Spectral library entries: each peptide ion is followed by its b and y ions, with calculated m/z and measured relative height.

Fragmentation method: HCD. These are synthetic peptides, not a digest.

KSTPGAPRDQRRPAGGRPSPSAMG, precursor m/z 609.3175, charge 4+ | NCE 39
207.080 (Intensität 161) y2
216.134 (Intensität 101) b2
508.932 (Intensität 255) y15^3+
620.814 (Intensität 96) y13^2+
706.696 (Intensität 643) y21^3+
719.718 (Intensität 126) b21^3+
740.379 (Intensität 374) y22^3+
762.894 (Intensität 311) y15^2+
769.389 (Intensität 999) y23^3+
1084.520 (Intensität 175) y12

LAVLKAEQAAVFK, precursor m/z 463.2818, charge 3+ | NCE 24
147.113 (Intensität 38) y1
185.128 (Intensität 338) b2
197.128 (Intensität 20) y3^2+
268.166 (Intensität 8) y5^2+
284.197 (Intensität 37) b3
294.181 (Intensität 35) y2
393.250 (Intensität 15) y3
427.261 (Intensität 5) b8^2+
462.779 (Intensität 9) b9^2+
496.282 (Intensität 138) y9^2+
535.324 (Intensität 31) y5
552.824 (Intensität 265) y10^2+
602.358 (Intensität 999) y11^2+
637.877 (Intensität 624) y12^2+
663.382 (Intensität 17) y6
792.425 (Intensität 17) y7
863.462 (Intensität 48) y8
991.557 (Intensität 24) y9

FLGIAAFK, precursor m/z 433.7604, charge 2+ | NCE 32
147.113 (Intensität 140) y1
261.160 (Intensität 113) b2
294.181 (Intensität 341) y2
318.181 (Intensität 67) b3
365.218 (Intensität 183) y3
436.255 (Intensität 211) y4
549.340 (Intensität 41) y5
573.340 (Intensität 18) b6
606.361 (Intensität 999) y6
719.445 (Intensität 235) y7

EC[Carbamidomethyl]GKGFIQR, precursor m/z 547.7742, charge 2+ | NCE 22
175.119 (Intensität 193) y1
290.081 (Intensität 377) b2
303.178 (Intensität 141) y2
374.727 (Intensität 47) y6^2+
403.238 (Intensität 266) y7^2+
416.262 (Intensität 154) y3
475.197 (Intensität 50) b4
483.253 (Intensität 928) y8^2+
563.330 (Intensität 170) y4
620.352 (Intensität 999) y5
805.468 (Intensität 689) y7
920.429 (Intensität 48) b8